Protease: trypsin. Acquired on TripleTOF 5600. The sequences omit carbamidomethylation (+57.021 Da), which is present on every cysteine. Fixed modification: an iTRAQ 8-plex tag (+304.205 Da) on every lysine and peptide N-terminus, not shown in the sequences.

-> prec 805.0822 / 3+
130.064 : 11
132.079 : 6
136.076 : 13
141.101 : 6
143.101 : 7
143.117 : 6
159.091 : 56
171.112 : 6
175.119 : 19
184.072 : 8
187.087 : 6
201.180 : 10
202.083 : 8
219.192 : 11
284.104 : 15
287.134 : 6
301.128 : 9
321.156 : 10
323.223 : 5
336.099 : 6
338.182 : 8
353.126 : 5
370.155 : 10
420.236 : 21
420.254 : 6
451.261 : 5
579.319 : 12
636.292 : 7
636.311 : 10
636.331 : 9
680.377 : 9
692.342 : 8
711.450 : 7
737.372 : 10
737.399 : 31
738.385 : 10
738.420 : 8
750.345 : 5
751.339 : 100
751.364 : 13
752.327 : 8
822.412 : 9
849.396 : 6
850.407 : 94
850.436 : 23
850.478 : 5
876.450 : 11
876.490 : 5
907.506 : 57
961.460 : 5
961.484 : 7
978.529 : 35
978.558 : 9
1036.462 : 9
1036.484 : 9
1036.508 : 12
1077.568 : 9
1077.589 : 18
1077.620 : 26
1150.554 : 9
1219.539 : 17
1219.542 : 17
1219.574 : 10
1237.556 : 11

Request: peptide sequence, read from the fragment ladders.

The neutral mass is 2412.225 Da for the 3+ precursor at m/z 805.0822.

y-ion series, C-terminus onward, starting at 19.018 (water plus a proton):
y1 175.119: +156.101 = R
y2 338.182: +163.063 = Y
y3 451.261: +113.079 = L/I
y ion 579.319: +128.058 = a gap (could be Q, or A + G, in either order)
y ion 680.377: +101.058 = T
y ion 737.399: +57.022 = G
y ion 850.478: +113.079 = L/I
y ion 907.506: +57.028 = G
y ion 978.529: +71.023 = A
Last y -> MH+ (whole peptide): 1434.70 = an open gap

Stepping through the b ions from the N-terminus, beginning from a proton (1.007):
b1 420.236: +419.229 = D with the terminal +304.21
b3 636.311: +216.075 = a gap (could be D + T, or E + S, in either order)
b4 751.339: +115.028 = D
b5 850.407: +99.068 = V
b6 1036.484: +186.077 = W
b8 1237.556: +201.072 = a gap (could be N + S, in either order)

Across the two ladders, b 1237.556 to the complement of y 978.529: 198.15 = a mass that would fit V + V

Partial sequence: D(216.075 Da)DVW(201.072 Da)(198.15 Da)AGLGT(128.058 Da)LYR. Any L could be I.

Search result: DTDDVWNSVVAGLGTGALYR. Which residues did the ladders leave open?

Gap 216.075 -> TD (216.075)
Gap 201.072 -> NS (201.075)
Gap 198.15 -> VV (198.137)
Gap 128.058 -> GA (128.059)
Whole peptide: calculated 2412.223 Da, measured 2412.225.

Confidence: 99%
Fragment annotation: 175.12 y1 +R; 338.18 y2 +Y; 451.26 y3 +L; 579.32 y5 +GA; 680.38 y6 +T; 737.40 y7 +G; 850.48 y8 +L; 907.51 y9 +G; 978.53 y10 +A; 1077.62 y11 +V; 420.24 b1 +D; 636.31 b3 +TD; 751.34 b4 +D; 850.41 b5 +V; 1036.48 b6 +W; 1150.55 b7 +N; 1237.56 b8 +S; 321.16 y2-NH3; 1219.54 b8-H2O; 822.41 a5; 143.12 VA-CO internal; 171.11 VA internal; 184.07 NS-H2O internal; 202.08 NS internal; 287.13 GTGA internal; 301.13 WN internal; 136.08 imm(Y); 159.09 imm(W)